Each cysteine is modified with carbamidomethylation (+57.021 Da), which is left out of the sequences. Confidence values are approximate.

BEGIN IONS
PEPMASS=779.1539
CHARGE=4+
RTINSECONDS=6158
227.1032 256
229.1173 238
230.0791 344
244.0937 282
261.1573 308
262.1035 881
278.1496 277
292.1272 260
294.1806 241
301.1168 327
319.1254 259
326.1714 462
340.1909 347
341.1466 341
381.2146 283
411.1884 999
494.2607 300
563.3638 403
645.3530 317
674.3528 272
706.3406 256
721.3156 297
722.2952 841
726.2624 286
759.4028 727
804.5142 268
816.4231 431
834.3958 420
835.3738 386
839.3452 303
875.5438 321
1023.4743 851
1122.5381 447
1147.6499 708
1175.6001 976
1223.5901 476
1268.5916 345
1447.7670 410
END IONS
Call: AKHLIQLANDAGGLDNITVALIHAESEGDQ
Conf.: 0.90
Modified residues: none | Molecular formula: C133H217N39O47 | Theoretical neutral mass: 3112.5789 Da | Error: +2.4 ppm | Matched intensity: 28% | Backbone bonds with an ion: 9 of 29
Matched peaks:
244.0937,y2-H2O
262.1035,y2
301.1168,y3-H2O
319.1254,y3
563.3638,b5
645.3530,b13 2+
759.4028,b15 2+
804.5142,b7
816.4231,b16 2+
875.5438,b8
1268.5916,y12

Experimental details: Sample: Streptococcus mutans serotype C. Recorded for this sample: material: cytoplasmic membrane; medium: Terleckyj defined medium; genotype: srtA deletion. Digestion was done with trypsin. The spectra were recorded on Q Exactive HF.